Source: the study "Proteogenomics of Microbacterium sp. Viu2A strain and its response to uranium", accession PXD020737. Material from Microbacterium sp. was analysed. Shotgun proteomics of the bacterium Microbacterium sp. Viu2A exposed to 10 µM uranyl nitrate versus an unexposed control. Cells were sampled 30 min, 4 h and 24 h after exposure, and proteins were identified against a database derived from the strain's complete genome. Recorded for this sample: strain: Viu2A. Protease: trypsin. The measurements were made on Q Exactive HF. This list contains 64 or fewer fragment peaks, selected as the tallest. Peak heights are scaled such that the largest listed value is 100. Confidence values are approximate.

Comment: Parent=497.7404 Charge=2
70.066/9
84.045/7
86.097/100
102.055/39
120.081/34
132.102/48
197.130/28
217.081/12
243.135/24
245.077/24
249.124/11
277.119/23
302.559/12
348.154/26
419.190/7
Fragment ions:
132.102	y1
277.119	b2
348.154	b3
419.190	b4
243.135	y2-18
249.124	a2
217.081	internal DE-28
245.077	internal DE
84.045	imm E-18
86.097	imm L/I
102.055	imm E
120.081	imm F
Candidates:
1. FEAASIDEI (secure, 99%)
PTMs: none; Bond coverage: 4 of 8; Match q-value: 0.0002; Stretches of unproven order: F1-E2, S5-E8